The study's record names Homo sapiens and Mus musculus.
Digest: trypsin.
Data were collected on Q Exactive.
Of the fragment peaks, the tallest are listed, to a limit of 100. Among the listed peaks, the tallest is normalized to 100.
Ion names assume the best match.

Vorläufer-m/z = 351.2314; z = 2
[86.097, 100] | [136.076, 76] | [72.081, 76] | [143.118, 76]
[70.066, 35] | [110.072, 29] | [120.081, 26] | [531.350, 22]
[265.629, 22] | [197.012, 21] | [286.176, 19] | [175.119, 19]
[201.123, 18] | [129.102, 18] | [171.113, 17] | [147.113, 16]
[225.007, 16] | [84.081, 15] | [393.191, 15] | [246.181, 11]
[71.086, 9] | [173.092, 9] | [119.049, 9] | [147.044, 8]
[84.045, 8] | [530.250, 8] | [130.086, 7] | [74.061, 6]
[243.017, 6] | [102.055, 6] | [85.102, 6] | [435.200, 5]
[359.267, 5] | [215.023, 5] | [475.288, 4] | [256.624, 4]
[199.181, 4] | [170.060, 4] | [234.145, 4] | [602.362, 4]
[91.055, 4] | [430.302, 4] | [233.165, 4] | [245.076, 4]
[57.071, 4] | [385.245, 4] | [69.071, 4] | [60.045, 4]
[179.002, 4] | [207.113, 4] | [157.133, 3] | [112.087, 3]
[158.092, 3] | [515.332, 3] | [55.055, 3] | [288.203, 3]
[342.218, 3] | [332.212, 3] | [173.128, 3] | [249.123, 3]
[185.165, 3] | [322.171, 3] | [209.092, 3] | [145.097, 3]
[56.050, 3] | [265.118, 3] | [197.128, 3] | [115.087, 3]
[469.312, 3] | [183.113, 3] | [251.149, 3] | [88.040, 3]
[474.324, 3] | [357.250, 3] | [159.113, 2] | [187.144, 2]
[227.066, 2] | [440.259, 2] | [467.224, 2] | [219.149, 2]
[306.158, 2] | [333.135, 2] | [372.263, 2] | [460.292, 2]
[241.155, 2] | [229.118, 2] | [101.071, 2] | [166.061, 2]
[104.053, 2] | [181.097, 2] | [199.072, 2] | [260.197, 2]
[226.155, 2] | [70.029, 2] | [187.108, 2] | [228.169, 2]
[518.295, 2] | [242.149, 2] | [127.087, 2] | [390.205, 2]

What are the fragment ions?
immonium V at 72.081; immonium T at 74.061; immonium K-NH3 at 84.081; immonium L/I at 86.097; y1-H2O at 129.102; y1-NH3 at 130.086; a2 at 143.118; y1 at 147.113; b2 at 171.113; y2-H2O at 228.169; y2 at 246.181; internal TAL at 286.176; y3 at 359.267; internal VTAL at 385.245; y4 at 430.302; y5 at 531.350

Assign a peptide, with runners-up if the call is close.
AVTALVK
Match confidence: 0.95
Next best: none close